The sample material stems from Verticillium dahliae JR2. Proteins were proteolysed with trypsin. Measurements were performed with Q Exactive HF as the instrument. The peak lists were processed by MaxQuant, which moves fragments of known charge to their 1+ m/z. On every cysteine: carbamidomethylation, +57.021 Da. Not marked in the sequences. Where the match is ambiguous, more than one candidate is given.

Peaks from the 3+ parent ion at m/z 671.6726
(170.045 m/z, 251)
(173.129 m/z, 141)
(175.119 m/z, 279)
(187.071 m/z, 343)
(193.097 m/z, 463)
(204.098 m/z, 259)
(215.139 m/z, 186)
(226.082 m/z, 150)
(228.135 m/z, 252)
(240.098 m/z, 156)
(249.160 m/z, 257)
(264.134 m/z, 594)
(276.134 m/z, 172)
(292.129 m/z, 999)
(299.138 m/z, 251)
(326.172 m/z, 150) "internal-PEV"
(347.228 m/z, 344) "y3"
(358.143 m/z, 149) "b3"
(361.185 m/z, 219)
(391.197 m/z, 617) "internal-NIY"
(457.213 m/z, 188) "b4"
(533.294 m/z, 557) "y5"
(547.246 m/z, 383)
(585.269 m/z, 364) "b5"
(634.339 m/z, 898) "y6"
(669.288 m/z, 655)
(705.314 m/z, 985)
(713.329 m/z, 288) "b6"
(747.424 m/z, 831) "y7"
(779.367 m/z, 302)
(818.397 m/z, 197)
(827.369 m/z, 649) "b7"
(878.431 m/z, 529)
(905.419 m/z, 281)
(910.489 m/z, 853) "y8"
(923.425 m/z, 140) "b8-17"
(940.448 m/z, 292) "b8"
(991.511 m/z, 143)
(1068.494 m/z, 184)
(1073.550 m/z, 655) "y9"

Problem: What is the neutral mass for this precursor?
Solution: 2011.996 Da, calculated as (m/z − 1.00728) × 3.

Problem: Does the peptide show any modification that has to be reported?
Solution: No, none.

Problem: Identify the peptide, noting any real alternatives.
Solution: {"MPEVQQNIYYITGESLK": "secure"}